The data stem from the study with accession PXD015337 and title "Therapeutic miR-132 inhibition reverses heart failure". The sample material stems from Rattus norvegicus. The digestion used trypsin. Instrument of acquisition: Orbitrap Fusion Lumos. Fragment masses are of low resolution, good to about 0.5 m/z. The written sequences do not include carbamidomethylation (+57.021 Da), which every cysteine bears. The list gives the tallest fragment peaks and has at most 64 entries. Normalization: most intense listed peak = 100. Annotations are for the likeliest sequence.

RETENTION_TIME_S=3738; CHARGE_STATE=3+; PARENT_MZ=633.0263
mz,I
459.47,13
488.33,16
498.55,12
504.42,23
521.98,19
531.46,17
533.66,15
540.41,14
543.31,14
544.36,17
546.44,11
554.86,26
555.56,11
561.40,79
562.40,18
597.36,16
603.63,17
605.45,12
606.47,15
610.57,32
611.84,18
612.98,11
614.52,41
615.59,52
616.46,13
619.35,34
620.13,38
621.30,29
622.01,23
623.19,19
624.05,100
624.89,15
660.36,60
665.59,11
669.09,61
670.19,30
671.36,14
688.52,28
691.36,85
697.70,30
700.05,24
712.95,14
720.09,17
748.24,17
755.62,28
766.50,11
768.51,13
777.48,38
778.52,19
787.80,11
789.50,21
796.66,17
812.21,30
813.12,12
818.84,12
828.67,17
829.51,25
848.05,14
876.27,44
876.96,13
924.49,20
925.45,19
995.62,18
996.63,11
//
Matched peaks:
mz,ion
504.42,y4
561.40,y5
660.36,y6
789.50,y7
614.52,y11^2
995.62,b9
498.55,b9^2
554.86,b10^2
619.35,b11^2
669.09,b12^2
697.70,b13^2
748.24,b14^2
812.21,b15^2
876.27,b16^2
562.40,y5 isotope
996.63,b9 isotope
Best hit: VLKLDTPDLLEVGTQQK, 0.99
Elemental formula: C84H145N21O28
Precursor mass error: +0.1 ppm
Matched intensity: 33%
Bonds covered: 9 of 16
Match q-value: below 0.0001
Measured neutral mass: 1896.057 Da
Order not fixed by the main ion series: V1-T6, P7-L9